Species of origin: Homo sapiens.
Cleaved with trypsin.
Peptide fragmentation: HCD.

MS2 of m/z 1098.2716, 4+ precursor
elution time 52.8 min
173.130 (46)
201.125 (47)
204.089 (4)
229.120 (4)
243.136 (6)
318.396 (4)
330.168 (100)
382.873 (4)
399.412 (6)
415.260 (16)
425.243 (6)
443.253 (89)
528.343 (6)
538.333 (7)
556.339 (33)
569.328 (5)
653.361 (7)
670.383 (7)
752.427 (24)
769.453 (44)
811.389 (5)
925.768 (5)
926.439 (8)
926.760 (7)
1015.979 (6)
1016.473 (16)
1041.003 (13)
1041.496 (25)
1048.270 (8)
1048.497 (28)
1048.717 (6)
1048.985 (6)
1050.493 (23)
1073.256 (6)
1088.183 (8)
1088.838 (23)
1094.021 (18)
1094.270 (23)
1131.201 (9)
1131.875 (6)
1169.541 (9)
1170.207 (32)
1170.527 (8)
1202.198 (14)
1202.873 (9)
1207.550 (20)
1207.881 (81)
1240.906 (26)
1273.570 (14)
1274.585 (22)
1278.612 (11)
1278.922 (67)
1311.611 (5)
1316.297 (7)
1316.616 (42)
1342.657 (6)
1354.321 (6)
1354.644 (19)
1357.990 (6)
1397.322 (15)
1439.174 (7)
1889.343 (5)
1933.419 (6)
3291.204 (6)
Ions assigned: 811.389 -> y6, 1041.003 -> y17^2, 925.768 -> y23^3, 1050.493 -> y27^3, 1088.183 -> y28^3, 1131.201 -> y29^3, 1169.541 -> y30^3, 1207.881 -> y31^3, 1240.906 -> y32^3, 1278.922 -> y33^3, 1316.616 -> y34^3, 1354.321 -> y35^3, 1015.979 -> y35^4, 1397.322 -> y36^3, 201.125 -> b2, 330.168 -> b3, 443.253 -> b4, 556.339 -> b5, 670.383 -> b6, 769.453 -> b7, 425.243 -> b4-18, 538.333 -> b5-18, 653.361 -> b6-17, 752.427 -> b7-17, 173.130 -> a2, 415.260 -> a4, 528.343 -> a5, 1094.021 -> p-17^4, 229.120 -> internal-VE, 243.136 -> internal-EI, 1041.496 -> y17^2 M+1, 1094.270 -> p-17^4 M+1, 1354.644 -> y35^3 M+1
Shortlist:
#1 TVEIINVDDEITGDTPMESHLPMPAIEHEHLN[+0.9840]HYNSYK (0.75)
#2 TVEIINVDDEITGDTPMESHLPMPAIEHEHLNHYNSYK as its M+1 isotope (0.10)
#3 TVEIINVDDEITGDTPMESHLPMPAIEHEHLNHYN[+0.9840]SYK (0.05)
Source protein: Leucine-rich repeat-containing protein 4C (LRRC4C, Q9HCJ2) | Protein positions: 565-602 | Organism: Homo sapiens | Neutral mass: 4389.057 Da